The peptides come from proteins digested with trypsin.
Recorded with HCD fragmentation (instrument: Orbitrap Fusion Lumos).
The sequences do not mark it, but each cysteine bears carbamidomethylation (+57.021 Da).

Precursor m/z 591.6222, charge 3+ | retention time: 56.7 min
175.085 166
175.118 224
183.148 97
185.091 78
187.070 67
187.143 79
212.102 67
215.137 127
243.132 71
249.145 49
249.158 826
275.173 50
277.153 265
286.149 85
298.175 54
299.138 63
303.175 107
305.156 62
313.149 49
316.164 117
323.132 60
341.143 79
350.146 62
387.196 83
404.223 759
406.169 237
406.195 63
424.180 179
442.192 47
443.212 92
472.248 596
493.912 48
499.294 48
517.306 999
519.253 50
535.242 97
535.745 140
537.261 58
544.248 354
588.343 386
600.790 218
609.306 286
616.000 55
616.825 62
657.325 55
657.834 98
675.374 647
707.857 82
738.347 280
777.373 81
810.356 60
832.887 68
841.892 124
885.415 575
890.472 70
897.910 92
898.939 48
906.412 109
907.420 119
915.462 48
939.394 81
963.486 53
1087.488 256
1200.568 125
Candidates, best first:
- EGATTLLW(ox)FEHPAER [90%]
Mods: oxidation on W8; Molecular formula: C80H117N21O25; Monoisotopic mass: 1771.8529 Da; Mass error: -4.6 ppm; Bonds covered: 10 of 14; Neutral mass: 1771.845 Da
Peak identities: y4 = 472.248, y7 = 885.415, y8^2+ = 544.248, y5 = 609.306, y6 = 738.347, y8 = 1087.488, y1 = 175.118, y9^2+ = 600.790, y9 = 1200.568, y8-H2O^2+ = 535.242, y7^2+ = 443.212, y2-H2O = 286.149, y11^2+ = 707.857, b4-H2O = 341.143, b2 = 187.070, y5^2+ = 305.156, y10^2+ = 657.325, b5-H2O = 442.192